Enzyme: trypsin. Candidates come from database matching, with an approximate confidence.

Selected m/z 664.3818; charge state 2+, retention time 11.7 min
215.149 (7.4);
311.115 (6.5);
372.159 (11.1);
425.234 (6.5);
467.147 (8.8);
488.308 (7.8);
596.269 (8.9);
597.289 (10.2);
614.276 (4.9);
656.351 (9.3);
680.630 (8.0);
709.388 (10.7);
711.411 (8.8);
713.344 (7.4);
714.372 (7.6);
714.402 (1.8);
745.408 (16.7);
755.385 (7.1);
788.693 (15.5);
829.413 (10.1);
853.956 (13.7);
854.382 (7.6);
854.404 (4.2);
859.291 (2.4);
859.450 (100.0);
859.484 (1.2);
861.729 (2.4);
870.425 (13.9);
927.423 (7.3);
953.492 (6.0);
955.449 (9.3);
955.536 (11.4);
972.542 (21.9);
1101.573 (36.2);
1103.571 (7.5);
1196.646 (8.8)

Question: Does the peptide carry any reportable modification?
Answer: No modifications to list.

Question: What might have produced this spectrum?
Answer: LLELNQEELVK (secure)

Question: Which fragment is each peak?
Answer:
y4+ 488.308
b6+ 711.411
y6+ 745.408
y7+ 859.450
y8+ 972.542
y9+ 1101.573
y10-H2O+ 1196.646